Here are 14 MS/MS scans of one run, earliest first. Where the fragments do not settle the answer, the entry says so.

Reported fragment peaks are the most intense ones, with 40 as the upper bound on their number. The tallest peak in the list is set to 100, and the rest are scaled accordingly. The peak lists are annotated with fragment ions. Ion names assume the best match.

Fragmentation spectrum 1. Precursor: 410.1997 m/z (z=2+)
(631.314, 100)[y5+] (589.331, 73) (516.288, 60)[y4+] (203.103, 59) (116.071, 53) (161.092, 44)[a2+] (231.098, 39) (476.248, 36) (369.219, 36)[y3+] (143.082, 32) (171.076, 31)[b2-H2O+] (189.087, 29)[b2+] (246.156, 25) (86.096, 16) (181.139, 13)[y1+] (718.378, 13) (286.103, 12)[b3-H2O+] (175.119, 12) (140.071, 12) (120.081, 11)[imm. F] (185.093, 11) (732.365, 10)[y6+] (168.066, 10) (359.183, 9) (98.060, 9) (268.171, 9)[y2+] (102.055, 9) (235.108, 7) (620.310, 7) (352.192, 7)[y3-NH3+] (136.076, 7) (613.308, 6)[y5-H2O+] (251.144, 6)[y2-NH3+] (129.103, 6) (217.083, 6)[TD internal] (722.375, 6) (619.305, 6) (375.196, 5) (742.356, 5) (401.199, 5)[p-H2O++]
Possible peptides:
* STDFTSR[Label:13C(6)], 99%
Explained intensity: 45% | Taxon: Homo sapiens | Residues the ladder does not order: none

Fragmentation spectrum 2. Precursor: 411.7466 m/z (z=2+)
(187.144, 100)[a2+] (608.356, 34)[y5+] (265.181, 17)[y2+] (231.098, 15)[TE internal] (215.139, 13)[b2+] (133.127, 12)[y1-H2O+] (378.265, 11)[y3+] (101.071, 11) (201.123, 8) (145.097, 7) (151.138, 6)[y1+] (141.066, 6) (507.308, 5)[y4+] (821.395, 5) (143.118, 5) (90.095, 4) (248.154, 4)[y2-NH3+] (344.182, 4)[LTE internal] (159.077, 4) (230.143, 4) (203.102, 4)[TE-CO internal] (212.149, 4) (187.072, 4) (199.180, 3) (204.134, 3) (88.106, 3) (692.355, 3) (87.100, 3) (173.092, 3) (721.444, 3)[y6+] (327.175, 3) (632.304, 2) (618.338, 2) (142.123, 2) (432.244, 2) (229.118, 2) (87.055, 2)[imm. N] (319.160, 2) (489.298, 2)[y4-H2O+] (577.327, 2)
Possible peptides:
* TLTELNK[Label:2H(4)], 99%
Explained intensity: 70% | Taxon: Homo sapiens | Residues the ladder does not order: none

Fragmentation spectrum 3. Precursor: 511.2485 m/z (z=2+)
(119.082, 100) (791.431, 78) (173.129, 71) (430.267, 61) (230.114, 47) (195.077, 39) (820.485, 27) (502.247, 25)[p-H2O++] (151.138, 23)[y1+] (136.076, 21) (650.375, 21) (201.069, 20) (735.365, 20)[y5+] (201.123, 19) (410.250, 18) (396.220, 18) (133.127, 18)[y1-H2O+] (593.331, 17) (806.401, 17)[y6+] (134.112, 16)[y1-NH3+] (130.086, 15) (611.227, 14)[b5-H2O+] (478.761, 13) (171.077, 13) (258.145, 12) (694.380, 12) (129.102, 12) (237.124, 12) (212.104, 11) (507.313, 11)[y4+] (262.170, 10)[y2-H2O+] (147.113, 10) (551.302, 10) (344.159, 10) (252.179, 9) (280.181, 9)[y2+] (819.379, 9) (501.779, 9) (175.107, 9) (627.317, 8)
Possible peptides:
* QSAC[+125.0477]NLEK[+4.0251], 90%
Taxon: Homo sapiens

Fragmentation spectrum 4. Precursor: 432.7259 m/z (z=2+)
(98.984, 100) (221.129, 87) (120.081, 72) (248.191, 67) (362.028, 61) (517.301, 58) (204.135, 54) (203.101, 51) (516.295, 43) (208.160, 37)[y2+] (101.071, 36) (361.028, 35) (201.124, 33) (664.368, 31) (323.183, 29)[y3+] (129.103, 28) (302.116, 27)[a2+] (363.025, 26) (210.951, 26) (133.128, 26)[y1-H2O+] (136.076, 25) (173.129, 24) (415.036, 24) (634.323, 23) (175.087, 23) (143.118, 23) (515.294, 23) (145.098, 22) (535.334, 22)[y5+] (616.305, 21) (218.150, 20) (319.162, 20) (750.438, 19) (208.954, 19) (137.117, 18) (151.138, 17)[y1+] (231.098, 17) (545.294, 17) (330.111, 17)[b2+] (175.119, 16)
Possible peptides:
* TC[+125.0477]LVDGK[+4.0251], 50%
* TC[+125.0477]IVDGK[+4.0251], 10%
I/L variants: identical fragment masses.

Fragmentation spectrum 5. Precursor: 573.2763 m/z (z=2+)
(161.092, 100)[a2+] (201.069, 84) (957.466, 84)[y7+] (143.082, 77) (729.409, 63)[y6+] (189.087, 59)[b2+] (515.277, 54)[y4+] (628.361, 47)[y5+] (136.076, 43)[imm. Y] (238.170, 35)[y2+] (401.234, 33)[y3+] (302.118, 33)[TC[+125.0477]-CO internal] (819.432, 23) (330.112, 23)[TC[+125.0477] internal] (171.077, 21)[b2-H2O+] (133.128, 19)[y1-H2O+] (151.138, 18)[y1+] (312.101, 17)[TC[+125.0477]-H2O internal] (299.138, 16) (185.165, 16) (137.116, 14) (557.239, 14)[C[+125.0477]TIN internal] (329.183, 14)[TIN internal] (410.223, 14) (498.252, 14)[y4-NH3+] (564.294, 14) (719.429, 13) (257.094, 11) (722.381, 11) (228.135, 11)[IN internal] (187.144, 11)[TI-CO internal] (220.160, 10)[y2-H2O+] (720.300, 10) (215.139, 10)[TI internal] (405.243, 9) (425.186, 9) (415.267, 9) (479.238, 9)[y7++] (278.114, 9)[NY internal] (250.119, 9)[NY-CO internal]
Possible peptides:
* STC[+125.0477]TINYSK[+4.0251], 90%
Taxon: Homo sapiens

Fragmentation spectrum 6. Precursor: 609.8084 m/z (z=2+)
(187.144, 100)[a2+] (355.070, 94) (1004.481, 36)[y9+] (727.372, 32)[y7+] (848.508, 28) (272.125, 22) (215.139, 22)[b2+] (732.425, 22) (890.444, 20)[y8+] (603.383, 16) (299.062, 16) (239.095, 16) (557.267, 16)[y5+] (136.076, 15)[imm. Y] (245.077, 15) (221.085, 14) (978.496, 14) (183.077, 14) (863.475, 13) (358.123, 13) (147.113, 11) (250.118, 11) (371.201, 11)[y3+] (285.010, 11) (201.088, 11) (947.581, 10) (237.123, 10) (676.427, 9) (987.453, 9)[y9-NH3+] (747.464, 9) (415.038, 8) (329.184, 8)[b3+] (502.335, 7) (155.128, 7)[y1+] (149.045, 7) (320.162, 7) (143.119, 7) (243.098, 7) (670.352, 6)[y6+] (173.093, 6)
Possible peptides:
* TLNYGLGESEK[Label:13C(6)15N(2)], 99%
Explained intensity: 40% | Taxon: Homo sapiens | Residues the ladder does not order: T1-L2, G7-E8, S9-E10

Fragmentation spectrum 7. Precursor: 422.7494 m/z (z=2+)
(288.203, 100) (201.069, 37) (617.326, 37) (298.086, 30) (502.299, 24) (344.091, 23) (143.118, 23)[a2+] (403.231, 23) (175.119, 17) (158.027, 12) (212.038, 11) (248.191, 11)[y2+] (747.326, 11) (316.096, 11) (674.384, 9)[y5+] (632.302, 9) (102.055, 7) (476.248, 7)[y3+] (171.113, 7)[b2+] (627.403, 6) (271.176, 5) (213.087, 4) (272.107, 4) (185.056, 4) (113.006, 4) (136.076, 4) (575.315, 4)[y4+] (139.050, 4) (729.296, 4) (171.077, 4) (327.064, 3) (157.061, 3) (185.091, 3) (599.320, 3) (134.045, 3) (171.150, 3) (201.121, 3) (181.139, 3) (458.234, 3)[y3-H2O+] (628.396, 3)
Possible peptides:
* AVVVC[+125.0477]PK[+4.0251], 70%

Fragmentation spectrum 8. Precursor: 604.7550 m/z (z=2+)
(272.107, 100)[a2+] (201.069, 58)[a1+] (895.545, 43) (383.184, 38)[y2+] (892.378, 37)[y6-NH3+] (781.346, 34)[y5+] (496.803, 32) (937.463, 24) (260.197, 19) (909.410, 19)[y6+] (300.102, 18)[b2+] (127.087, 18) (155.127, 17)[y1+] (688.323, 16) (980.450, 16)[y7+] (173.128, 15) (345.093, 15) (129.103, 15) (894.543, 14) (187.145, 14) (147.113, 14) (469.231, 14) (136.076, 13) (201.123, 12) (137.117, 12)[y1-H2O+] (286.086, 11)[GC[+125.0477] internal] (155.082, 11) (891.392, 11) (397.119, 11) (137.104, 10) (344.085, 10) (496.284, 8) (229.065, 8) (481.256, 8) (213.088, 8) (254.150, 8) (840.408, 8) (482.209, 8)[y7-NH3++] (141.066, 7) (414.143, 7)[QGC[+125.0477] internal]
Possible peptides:
* C[+125.0477]AQGC[+125.0477]IC[+125.0477]K[+8.0142], 90%

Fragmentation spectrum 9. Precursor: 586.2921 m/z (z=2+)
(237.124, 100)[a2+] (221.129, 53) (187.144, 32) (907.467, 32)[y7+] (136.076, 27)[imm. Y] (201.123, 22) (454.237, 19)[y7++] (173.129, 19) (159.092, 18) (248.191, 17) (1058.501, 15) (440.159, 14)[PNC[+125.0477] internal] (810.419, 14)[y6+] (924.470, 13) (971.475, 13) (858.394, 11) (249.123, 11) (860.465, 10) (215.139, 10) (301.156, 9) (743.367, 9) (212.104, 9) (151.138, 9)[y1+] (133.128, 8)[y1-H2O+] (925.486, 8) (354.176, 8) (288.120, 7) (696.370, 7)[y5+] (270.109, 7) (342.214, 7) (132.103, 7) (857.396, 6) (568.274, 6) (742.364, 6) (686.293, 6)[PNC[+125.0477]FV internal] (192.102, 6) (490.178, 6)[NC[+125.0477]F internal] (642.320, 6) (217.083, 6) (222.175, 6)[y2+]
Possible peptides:
* TYPNC[+125.0477]FVAK[+4.0251], 80%

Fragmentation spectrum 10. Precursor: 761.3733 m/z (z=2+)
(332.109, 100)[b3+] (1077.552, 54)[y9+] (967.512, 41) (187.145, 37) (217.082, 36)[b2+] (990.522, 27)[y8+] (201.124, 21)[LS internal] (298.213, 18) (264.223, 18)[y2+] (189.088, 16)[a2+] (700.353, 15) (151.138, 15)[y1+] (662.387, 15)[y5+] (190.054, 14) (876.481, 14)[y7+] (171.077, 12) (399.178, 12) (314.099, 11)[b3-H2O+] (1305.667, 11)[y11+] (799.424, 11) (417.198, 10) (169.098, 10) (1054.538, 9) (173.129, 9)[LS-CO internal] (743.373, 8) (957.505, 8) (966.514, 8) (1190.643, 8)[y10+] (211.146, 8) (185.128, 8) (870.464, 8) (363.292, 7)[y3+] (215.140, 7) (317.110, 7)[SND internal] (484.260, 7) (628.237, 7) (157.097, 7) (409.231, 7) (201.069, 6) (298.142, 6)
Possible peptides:
* TDDLSNDVC[+125.0477]AVLK[+4.0251], 90%
Taxon: Homo sapiens

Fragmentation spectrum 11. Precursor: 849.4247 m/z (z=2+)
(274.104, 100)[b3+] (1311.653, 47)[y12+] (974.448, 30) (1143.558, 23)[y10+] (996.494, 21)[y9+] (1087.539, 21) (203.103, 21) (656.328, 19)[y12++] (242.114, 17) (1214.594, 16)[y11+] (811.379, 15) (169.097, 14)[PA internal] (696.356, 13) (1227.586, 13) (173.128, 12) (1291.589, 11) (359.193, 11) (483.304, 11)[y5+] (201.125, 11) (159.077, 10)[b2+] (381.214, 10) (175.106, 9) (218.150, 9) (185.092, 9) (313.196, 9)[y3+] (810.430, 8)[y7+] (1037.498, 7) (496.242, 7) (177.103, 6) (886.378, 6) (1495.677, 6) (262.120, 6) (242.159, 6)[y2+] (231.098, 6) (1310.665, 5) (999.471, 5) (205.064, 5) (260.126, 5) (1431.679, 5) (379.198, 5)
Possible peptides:
* TGDLPAFGEC[+125.0477]VGIASK[+8.0142], 90%
Taxon: Homo sapiens

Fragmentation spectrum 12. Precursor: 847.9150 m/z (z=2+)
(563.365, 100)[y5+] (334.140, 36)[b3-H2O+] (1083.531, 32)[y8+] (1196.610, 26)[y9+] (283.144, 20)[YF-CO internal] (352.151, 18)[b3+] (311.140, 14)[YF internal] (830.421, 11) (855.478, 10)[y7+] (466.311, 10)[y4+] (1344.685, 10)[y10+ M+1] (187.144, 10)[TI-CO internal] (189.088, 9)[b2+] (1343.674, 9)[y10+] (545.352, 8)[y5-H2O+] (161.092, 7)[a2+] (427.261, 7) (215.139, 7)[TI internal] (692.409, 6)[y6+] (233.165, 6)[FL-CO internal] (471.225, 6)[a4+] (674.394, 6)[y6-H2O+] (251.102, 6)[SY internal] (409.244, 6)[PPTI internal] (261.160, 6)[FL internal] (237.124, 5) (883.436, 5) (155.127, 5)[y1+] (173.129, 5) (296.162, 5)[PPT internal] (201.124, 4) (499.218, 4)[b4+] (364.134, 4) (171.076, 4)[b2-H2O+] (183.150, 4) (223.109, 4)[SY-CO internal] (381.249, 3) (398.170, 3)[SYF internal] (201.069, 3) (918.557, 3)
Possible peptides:
* TSYFLC[+125.0477]YEPPTIK[+8.0142], 90%
Taxon: Homo sapiens

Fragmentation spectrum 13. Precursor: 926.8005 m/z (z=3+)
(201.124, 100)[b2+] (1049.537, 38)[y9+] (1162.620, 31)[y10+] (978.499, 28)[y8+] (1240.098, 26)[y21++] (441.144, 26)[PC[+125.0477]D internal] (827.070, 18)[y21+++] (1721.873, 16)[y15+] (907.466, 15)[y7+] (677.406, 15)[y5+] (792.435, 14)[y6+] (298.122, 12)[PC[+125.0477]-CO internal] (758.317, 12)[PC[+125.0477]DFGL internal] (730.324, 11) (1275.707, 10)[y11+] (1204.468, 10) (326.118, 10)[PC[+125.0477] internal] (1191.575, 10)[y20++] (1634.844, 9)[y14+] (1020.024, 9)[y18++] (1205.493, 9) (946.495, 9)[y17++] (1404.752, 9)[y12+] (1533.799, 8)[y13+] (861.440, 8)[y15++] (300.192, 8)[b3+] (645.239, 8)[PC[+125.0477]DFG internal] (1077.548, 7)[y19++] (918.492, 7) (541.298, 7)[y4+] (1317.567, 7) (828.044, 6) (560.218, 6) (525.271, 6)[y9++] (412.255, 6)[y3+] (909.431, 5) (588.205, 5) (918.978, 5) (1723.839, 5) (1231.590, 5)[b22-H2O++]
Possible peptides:
* TVVPC[+125.0477]DFGLSTEEILAADDK[+8.0142]ELNR[+10.0083], 90%
Taxon: Homo sapiens

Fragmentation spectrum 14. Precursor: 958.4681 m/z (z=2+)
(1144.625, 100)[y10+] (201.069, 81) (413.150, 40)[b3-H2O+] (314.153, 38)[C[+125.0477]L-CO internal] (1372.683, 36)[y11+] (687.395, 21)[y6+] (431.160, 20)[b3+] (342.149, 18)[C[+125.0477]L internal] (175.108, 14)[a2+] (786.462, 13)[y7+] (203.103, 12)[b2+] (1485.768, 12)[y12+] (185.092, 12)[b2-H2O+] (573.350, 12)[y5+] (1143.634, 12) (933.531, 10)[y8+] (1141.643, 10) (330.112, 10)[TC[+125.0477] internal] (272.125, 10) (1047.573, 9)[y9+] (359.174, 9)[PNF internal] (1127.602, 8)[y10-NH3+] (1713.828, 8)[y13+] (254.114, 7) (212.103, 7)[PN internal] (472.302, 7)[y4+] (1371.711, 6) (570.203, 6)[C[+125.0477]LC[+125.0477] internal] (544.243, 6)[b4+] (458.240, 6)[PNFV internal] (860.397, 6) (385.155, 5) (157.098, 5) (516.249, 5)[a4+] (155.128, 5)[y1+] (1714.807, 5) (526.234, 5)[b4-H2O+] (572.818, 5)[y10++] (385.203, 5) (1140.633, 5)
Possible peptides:
* TTC[+125.0477]LC[+125.0477]PNFVNTGFIK[+8.0142], 90%
Taxon: Homo sapiens

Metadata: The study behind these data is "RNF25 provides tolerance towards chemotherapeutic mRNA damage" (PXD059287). Organism(s): Homo sapiens. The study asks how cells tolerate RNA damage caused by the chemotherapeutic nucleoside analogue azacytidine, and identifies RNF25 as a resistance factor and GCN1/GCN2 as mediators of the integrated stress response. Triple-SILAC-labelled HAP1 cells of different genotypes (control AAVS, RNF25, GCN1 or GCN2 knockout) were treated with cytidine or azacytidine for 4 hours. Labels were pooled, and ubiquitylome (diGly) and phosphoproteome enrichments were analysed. Conditions of this sample: strain: HAP1; material: cells; dose: 5 µM; time: 4 hours; extract: diGly (ubiquitin remnant) peptide enrichment. Digested with trypsin. Run on Q Exactive Plus, fragmented with HCD.